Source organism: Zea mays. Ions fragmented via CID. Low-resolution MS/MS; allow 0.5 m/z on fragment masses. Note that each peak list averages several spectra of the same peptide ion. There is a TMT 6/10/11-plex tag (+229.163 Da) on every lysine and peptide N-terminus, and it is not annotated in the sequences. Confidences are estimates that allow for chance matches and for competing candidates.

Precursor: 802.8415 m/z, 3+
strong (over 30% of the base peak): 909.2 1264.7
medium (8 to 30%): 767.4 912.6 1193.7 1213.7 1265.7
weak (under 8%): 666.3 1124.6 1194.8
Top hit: SLLALQGPLAAPTLQLLTK
How sure: weak
Annotated peaks:
  909.2 b16++
  1264.7 b11
  1193.7 b10
  912.6 b7
  1265.7 b11 iso1
  1213.7 y9
  767.4 y13-H2O++
  1124.6 y8-H2O
  1194.8 b10 iso1